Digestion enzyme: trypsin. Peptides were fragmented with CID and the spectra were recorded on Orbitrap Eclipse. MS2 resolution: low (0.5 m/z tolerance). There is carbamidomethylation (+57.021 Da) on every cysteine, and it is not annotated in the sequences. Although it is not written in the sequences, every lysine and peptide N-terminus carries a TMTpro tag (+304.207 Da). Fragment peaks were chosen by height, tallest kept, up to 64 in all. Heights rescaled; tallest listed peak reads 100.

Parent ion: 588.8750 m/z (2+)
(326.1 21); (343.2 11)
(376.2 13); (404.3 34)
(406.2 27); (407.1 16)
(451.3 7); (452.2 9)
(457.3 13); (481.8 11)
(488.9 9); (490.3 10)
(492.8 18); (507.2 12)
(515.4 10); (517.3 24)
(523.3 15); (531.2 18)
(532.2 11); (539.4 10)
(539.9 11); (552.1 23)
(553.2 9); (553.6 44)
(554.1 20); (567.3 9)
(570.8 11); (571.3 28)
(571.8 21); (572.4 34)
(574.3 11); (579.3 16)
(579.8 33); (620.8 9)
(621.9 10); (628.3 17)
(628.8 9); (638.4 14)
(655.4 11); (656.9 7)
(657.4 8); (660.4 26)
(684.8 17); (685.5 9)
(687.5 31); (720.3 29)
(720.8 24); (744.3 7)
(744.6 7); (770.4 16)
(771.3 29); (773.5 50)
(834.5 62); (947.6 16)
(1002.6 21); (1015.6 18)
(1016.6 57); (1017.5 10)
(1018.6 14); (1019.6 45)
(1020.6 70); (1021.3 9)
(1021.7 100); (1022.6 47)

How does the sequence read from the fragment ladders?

With a charge of 2+, the precursor at m/z 588.8750 amounts to 1175.735 Da as a neutral molecule.

y series from the C-terminal end, starting value H2O + H+ (19.018):
y(n) 343.2: +324.2 = unidentified residues
y(n) 490.3: +147.1 = F
y(n) 660.4: +170.1 = a gap, perhaps A + V, or G + L/I
y(n) 773.5: +113.1 = L/I
Mass difference, last y ion to MH+: 403.2 = V with the terminal +304.21

b series (read from the N-terminus; start 1.007, a proton):
b1 404.3: +403.3 = V with the terminal +304.21
b2 517.3: +113.0 = L/I
b3 574.3: +57.0 = G
b4 687.5: +113.2 = L/I
b5 834.5: +147.0 = F
b7 1002.6: +168.1 = a gap, perhaps A + P
Last b ion to whole peptide (MH+, less water): 156.1 = R

What the steps support is VLGLF[168.1]R; they leave the rest open. Mass does not tell L from I, so L stands for either.

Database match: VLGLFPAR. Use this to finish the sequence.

- PA: calculated 168.090, observed 168.1
Peptide mass: 1175.735 Da (calculated).

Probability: 99%
Assigned peaks: [(343.2, "y3 +PAR"), (490.3, "y4 +F"), (660.4, "y6 +GL"), (773.5, "y7 +L"), (404.3, "b1 +V"), (517.3, "b2 +L"), (574.3, "b3 +G"), (687.5, "b4 +L"), (834.5, "b5 +F"), (1002.6, "b7 +PA"), (326.1, "y3-NH3"), (376.2, "a1"), (579.8, "precursor-H2O²⁺")]